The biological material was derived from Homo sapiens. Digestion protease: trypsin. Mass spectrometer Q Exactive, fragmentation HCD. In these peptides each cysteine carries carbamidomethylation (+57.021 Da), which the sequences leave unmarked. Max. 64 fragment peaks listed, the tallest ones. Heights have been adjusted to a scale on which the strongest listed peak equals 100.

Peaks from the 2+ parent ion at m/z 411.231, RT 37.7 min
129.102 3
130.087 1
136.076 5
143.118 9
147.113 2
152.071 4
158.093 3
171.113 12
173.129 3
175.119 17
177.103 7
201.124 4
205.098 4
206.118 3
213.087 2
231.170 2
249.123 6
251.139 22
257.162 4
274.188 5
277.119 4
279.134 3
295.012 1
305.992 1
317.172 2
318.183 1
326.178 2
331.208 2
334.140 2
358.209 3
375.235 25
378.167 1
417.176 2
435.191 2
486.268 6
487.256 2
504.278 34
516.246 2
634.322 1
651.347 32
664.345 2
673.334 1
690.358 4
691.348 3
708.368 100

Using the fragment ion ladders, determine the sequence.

The uncharged mass of the precursor at m/z 411.231 (2+) is 820.447 Da.

We read the y series from the C-terminus, starting from water plus a proton (19.018):
y1 175.119: +156.101 = R
y2 274.188: +99.069 = V
y3 375.235: +101.047 = T
y4 504.278: +129.043 = E
y5 651.347: +147.069 = F
y6 708.368: +57.021 = G
MH+ minus the last y ion: 113.09 = L/I

b series, read from the N-terminus, starting from a proton (1.007):
b2 171.113: +170.106 = a gap that could be A + V, or G + L/I
b3 318.183: +147.070 = F

The peptide that matches is LGFETVR, with a calculated mass of 820.444 Da. Note that the steps do not separate L from I.

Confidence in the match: very high
Labelled peaks:
143.12  a2
158.09  y1-NH3
171.11  b2
173.13  internal TV-CO
175.12  y1
177.10  internal GF-CO
201.12  internal TV
205.10  internal GF
249.12  internal FE-CO
257.16  y2-NH3
274.19  y2
277.12  internal FE
317.17  y5-H2O^2
318.18  b3
326.18  y5^2
334.14  internal GFE
358.21  y3-NH3
375.24  y3
378.17  internal FET
435.19  internal GFET
486.27  y4-H2O
487.26  y4-NH3
504.28  y4
634.32  y5-NH3
651.35  y5
690.36  y6-H2O
691.35  y6-NH3
708.37  y6